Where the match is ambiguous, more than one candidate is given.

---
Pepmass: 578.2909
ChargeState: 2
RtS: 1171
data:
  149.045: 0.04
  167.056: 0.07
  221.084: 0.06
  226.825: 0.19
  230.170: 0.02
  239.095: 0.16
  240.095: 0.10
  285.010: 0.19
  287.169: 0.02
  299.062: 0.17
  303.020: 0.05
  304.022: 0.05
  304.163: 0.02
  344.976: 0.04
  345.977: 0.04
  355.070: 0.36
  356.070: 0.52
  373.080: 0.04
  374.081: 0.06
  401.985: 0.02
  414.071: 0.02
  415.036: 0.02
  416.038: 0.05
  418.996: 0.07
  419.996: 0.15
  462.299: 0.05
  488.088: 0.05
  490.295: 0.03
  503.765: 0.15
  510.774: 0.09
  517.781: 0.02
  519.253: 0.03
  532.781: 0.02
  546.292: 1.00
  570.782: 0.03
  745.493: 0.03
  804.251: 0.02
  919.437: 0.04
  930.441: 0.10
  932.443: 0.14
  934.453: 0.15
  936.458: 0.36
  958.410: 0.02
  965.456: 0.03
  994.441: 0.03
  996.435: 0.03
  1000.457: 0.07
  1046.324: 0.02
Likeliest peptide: [TMTpro]-ANM[Oxidation]QSER
Reliability: fairly confident, 90%
Chemical formula: C39[13C]7H79N13[15N]2O17S
Precursor mass error: -0.2 ppm
Bond coverage: 3 of 6
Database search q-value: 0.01
Observed mass: 1154.567 Da
Order taken from the database: A1-N2, Q4-S5, E6-R7
Marked peaks: 304.163 -> y(2) | 462.299 -> a(2) | 490.295 -> b(2) | 519.253 -> y(4) | 546.292 -> precursor-64^2

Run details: Proteolytic enzyme: trypsin. The peptides were measured on Orbitrap Fusion Lumos.